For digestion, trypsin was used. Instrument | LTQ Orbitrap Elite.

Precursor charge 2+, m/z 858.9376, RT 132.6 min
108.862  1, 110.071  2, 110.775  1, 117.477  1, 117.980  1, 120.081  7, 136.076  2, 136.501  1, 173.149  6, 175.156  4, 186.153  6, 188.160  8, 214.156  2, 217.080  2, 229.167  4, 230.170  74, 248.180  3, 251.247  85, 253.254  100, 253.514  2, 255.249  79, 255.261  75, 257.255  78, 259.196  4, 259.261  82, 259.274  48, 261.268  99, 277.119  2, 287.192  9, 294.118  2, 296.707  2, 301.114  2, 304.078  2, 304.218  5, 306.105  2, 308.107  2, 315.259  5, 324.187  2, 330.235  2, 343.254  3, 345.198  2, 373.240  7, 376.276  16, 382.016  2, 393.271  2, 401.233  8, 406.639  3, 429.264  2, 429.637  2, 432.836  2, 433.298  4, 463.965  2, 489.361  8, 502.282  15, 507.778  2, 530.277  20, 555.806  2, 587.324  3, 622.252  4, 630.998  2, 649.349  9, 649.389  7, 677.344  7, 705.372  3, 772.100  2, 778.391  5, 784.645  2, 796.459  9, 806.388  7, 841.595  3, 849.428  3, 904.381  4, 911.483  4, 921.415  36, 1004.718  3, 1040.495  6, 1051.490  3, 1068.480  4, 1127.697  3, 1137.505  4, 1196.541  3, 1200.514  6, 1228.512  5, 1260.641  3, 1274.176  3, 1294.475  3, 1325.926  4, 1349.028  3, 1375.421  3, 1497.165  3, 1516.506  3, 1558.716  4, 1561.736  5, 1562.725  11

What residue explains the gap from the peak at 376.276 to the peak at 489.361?
That is a gap of 113.085, so it matches leucine or isoleucine (L/I) (residue mass 113.084).

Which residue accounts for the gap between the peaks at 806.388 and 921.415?
The interval measures 115.027 and matches aspartate (D), residue mass 115.027.

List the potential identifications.
(+229.16)-GNEFEDFC(+57.02)LK(+229.16)
Certainty: 0.99

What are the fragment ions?
230.170 (cleaved tag), 921.415 (b6), 530.277 (b3), 376.276 (y1), 502.282 (a3), 796.459 (y4), 287.192 (b1), 649.349 (a4), 489.361 (y2), 401.233 (b2), 677.344 (b4), 649.389 (y3), 373.240 (a2), 806.388 (b5), 120.081 (F immonium), 1040.495 (a7), 1200.514 (a8), 1228.512 (b8), 778.391 (a5), 1068.480 (b7), 904.381 (b6-17), 259.196 (a1), 911.483 (y5)

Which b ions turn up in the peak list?
b1, b2, b3, b4, b5, b6, b7 and b8.

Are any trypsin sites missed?
Missed sites: 0.

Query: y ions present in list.
y1, y2, y3, y4 and y5.